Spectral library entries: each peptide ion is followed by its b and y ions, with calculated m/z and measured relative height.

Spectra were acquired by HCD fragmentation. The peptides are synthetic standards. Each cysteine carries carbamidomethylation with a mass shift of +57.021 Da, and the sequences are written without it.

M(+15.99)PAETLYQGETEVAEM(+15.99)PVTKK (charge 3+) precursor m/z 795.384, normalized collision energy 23
m/z 245.10 intensiteit 50 = b2;
m/z 316.13 intensiteit 25 = b3;
m/z 445.18 intensiteit 25 = b4;
m/z 572.38 intensiteit 50 = y5;
m/z 624.83 intensiteit 50 = y11++;
m/z 659.31 intensiteit 25 = b6;
m/z 717.86 intensiteit 50 = y13++;
m/z 781.89 intensiteit 25 = y14++;
m/z 822.37 intensiteit 25 = b7;
m/z 848.45 intensiteit 50 = y7;
m/z 863.42 intensiteit 100 = y15++;
m/z 919.49 intensiteit 100 = y8;
m/z 919.96 intensiteit 75 = y16++;
m/z 950.43 intensiteit 25 = b8;
m/z 970.49 intensiteit 100 = y17++;
m/z 1018.56 intensiteit 25 = y9;
m/z 1035.01 intensiteit 75 = y18++;
m/z 1070.53 intensiteit 75 = y19++;
m/z 1119.05 intensiteit 25 = y20++

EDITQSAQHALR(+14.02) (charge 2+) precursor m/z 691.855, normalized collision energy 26
m/z 189.13 intensiteit 25 = y1;
m/z 245.08 intensiteit 44 = b2;
m/z 302.22 intensiteit 19 = y2;
m/z 358.16 intensiteit 26 = b3;
m/z 373.26 intensiteit 22 = y3;
m/z 459.21 intensiteit 19 = b4;
m/z 462.75 intensiteit 18 = y8++;
m/z 510.31 intensiteit 38 = y4;
m/z 513.28 intensiteit 82 = y9++;
m/z 569.82 intensiteit 81 = y10++;
m/z 587.27 intensiteit 8 = b5;
m/z 627.33 intensiteit 24 = y11++;
m/z 638.37 intensiteit 27 = y5;
m/z 709.41 intensiteit 38 = y6;
m/z 796.44 intensiteit 100 = y7;
m/z 873.39 intensiteit 6 = b8;
m/z 924.50 intensiteit 59 = y8;
m/z 1010.45 intensiteit 7 = b9;
m/z 1025.55 intensiteit 62 = y9;
m/z 1081.49 intensiteit 8 = b10

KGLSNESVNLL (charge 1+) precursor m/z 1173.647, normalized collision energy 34
m/z 245.19 intensiteit 3 = y2;
m/z 299.21 intensiteit 16 = b3;
m/z 386.24 intensiteit 21 = b4;
m/z 500.28 intensiteit 25 = b5;
m/z 629.33 intensiteit 70 = b6;
m/z 716.36 intensiteit 57 = b7;
m/z 815.43 intensiteit 100 = b8;
m/z 929.47 intensiteit 80 = b9;
m/z 1042.55 intensiteit 72 = b10